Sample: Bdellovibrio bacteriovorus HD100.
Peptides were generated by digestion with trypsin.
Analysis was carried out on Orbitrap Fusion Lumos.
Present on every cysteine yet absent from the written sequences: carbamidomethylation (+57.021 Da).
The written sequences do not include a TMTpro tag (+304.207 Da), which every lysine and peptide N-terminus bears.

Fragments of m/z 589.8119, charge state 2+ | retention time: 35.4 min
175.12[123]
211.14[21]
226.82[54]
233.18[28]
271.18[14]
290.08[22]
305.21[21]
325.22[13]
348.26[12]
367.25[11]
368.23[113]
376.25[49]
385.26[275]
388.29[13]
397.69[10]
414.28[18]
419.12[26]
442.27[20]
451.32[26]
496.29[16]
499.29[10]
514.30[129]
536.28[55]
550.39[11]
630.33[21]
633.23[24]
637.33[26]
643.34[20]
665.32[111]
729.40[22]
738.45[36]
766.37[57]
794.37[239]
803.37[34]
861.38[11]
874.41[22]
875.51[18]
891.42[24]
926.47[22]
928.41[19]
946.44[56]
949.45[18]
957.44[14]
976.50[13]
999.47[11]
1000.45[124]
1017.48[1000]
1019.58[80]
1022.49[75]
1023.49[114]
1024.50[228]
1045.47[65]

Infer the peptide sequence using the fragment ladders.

Given a precursor m/z of 589.8119 and a charge of 2+, the neutral mass equals 1177.609 Da.

The y series is read from the C-terminus and starts from water plus a proton (19.018):
y1 175.12: +156.10 = R
y3 385.26: +210.14 = a gap consistent with L/I + P
y4 514.30: +129.04 = E
y5 643.34: +129.04 = E
y6 803.37: +160.03 = C(+57.02)
The last y ion falls 375.25 short of MH+, which corresponds to A with the terminal +304.21

From the N-terminus, the b series, with one proton (1.007) as its origin:
b1 376.25: +375.24 = A with the terminal +304.21
b2 536.28: +160.03 = C(+57.02)
b3 665.32: +129.04 = E
b4 794.37: +129.05 = E
b5 891.42: +97.05 = P
Going from the last b ion to the whole peptide (MH+ minus water): 269.19 = a gap consistent with L/I + R

The complement of y 175.12 lies 113.08 from b 891.42: L/I

Calculated mass 1177.609 Da; matched peptide ACEEPIR. These steps cannot tell L from I.

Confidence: 99%
Identified fragments:
175.12: y1
385.26: y3
514.30: y4
643.34: y5
803.37: y6
376.25: b1
536.28: b2
665.32: b3
794.37: b4
891.42: b5
271.18: y2-NH3
367.25: y3-H2O
368.23: y3-NH3
496.29: y4-H2O
348.26: a1
637.33: a3
766.37: a4
419.12: int CEE
305.21: tag ion